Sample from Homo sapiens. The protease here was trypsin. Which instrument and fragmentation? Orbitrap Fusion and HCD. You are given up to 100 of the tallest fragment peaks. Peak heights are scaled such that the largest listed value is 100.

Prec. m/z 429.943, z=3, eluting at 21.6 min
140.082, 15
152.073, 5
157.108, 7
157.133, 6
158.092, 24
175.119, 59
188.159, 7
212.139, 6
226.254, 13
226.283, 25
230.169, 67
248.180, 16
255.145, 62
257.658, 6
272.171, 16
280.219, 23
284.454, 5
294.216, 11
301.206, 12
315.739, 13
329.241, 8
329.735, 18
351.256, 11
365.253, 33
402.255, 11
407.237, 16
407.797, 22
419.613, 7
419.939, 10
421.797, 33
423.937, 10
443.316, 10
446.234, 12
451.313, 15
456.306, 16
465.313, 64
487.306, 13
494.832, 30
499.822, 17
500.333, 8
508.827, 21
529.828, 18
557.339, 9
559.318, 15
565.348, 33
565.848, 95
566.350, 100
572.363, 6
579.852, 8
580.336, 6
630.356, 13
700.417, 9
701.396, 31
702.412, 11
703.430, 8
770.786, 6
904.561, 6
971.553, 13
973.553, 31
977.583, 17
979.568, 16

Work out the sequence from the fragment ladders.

A neutral mass of 1286.807 Da follows from the precursor at m/z 429.943 with charge 3+.

With water plus a proton (19.018) as the starting point, the y ladder from the C-terminus reads:
y1 175.119: +156.101 = R
y2 272.171: +97.052 = P
y4 446.234: +174.063 = tentatively S + S
y5 559.318: +113.084 = L/I
y6 630.356: +71.038 = A
y7 701.396: +71.040 = A
The last y ion falls 586.42 short of MH+, which corresponds to K(+229.16) with the terminal +229.16

Partial sequence: [+229.1629]-K[+229.1629]AAL{174.063}PR. L stands for leucine or isoleucine, which have the same mass.

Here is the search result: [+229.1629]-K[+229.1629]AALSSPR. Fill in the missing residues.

174.063: SS, 174.064 by calculation
Calculated mass 1286.808 Da; observed 1286.807 Da.

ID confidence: very strong
Annotated peaks: 175.119: y1 | 272.171: y2 | 446.234: y4 | 559.318: y5 | 630.356: y6 | 701.396: y7 | 294.216: b1++ | 329.735: b2++ | 365.253: b3++ | 421.797: b4++ | 465.313: b5++ | 508.827: b6++ | 157.108: y1-H2O | 158.092: y1-NH3 | 255.145: y2-NH3 | 456.306: b5-H2O++ | 499.822: b6-H2O++ | 423.937: p-H2O+++ | 230.169: intact tag